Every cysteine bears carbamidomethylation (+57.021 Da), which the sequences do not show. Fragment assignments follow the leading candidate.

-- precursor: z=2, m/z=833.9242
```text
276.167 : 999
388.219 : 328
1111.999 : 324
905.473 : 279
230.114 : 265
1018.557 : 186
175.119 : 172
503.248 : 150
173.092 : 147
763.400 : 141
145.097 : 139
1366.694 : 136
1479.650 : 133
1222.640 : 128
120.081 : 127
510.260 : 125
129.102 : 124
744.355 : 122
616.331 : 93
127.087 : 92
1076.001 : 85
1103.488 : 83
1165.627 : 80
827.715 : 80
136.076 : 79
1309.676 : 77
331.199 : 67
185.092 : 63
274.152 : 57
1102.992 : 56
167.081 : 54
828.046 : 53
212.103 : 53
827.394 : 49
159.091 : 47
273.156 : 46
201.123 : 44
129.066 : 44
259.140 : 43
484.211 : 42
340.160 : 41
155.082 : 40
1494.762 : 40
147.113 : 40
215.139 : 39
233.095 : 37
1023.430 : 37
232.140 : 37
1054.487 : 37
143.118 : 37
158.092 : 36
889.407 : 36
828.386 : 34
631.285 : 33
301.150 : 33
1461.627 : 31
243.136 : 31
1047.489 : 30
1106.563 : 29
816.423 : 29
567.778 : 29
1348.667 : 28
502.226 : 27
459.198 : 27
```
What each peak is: 147.113 is y1 +K, 331.199 is y3 +PS, 388.219 is y4 +G, 503.248 is y5 +D, 616.331 is y6 +I, 763.400 is y7 +F, 905.473 is y9 +AA, 1018.557 is y10 +L, 1165.627 is y11 +F, 1222.640 is y12 +G, 1309.676 is y13 +S, 1366.694 is y14 +G, 1494.762 is y16 +GA, 173.092 is b2 +TA, 230.114 is b3 +G, 301.150 is b4 +A, 502.226 is b7 +GSG, 129.102 is y1-H2O, 816.423 is y8-H2O, 155.082 is b2-H2O, 212.103 is b3-H2O, 340.160 is b5-H2O, 484.211 is b7-H2O, 631.285 is b8-H2O, 145.097 is a2, 273.156 is a4, 129.066 is AG internal, 167.081 is PS-H2O internal, 185.092 is PS internal, 120.081 is F immonium
Possible sequences:
#1 TAGAGSGFLAAFIDGPSK: 99%
Calculated monoisotopic mass: 1665.8362 Da
Source protein: Filamin-A (DPMN_032751, A0A9D4RKE0)
Residues whose order the peaks leave open: T1-A2, P16-S17

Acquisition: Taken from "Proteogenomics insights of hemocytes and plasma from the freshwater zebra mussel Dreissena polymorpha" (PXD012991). Source organism: Dreissena polymorpha. Protease used: trypsin. Instrument used: Q Exactive.